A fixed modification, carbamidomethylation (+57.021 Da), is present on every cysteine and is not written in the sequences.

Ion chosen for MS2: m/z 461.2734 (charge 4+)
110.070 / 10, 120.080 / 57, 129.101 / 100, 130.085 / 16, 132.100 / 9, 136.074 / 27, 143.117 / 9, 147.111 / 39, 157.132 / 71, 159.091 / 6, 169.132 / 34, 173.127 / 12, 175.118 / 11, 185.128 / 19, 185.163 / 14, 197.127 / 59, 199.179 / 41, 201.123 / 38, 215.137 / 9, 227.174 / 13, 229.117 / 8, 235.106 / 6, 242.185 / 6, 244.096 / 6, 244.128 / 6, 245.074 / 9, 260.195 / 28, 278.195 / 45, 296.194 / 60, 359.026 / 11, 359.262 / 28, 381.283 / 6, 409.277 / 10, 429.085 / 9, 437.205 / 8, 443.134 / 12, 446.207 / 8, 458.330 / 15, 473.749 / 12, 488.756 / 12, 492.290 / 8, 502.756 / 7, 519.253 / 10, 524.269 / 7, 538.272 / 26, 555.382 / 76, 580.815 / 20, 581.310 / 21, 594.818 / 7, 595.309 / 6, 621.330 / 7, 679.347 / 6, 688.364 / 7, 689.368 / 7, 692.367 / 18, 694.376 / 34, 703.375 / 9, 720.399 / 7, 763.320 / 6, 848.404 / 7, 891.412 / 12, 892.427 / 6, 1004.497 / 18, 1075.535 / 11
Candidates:
1. AIKDGAFKDEIVPVVIK - 99%
Modifications: none
Chemical formula: C86H144N20O24
Share of listed intensity explained: 60%
Backbone bonds with an ion: 10 of 16
Order taken from the database: A1-I2, K3-F7, K8-D9
What each peak is:
| m/z | ion |
|---|---|
| 120.080 | imm(F) |
| 129.101 | y1-H2O |
| 130.085 | y1-NH3 |
| 147.111 | y1 |
| 157.132 | a2 |
| 169.132 | internal VP-CO |
| 185.128 | b2 |
| 197.127 | internal VP |
| 242.185 | y2-H2O |
| 244.128 | internal KD |
| 245.074 | internal DE |
| 260.195 | y2 |
| 278.195 | y5++ |
| 296.194 | b3-NH3 |
| 359.262 | y3 |
| 409.277 | internal IVPV |
| 458.330 | y4 |
| 473.749 | b9++ |
| 538.272 | b10++ |
| 555.382 | y5 |
| 594.818 | b11++ |
| 703.375 | b7 |
| 1075.535 | b10 |

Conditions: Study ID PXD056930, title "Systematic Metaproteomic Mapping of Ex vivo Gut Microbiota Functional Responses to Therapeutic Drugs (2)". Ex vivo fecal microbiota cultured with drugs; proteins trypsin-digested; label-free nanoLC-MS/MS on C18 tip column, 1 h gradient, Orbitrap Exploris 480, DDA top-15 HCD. The peptides come from proteins digested with trypsin. The spectra come from Orbitrap Exploris 480, and fragmentation was by HCD.